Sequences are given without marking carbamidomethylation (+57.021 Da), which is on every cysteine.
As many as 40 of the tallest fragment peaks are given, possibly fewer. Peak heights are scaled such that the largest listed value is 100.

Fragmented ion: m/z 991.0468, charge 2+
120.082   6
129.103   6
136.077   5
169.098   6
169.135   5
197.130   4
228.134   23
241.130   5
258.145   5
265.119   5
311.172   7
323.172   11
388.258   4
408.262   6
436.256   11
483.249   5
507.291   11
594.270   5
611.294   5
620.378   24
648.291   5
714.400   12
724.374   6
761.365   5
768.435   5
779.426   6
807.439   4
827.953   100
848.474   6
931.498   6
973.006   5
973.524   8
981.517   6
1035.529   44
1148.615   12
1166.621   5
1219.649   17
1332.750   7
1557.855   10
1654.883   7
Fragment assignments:
388.258,y3
807.439,y6
1035.529,y8
1148.615,y9
1219.649,y10
1332.750,y11
1557.855,y13
779.426,y13(2+)
1654.883,y14
827.953,y14(2+)
228.134,b2
129.103,y1-H2O
258.145,y2-NH3
169.135,internal VP-CO
197.130,internal VP
311.172,internal NVP
323.172,internal PPQ
436.256,internal PPQI
507.291,internal PPQIA
620.378,internal PPQIAL
761.365,internal PMYQQL
136.077,imm Y
Call: INVPPQIALPMYQQLQK (high)
Modifications: none; Molecular formula: C91H149N23O24S; Monoisotopic mass: 1980.0867 Da; Precursor error: -3.8 ppm; Share of listed intensity explained: 75%; Protein: BRCA2 and CDKN1A-interacting protein (BCCIP, Q9P287); Species: Homo sapiens; Observed mass: 1980.079 Da

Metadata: Sample species: Homo sapiens. Ion dissociation was performed by HCD.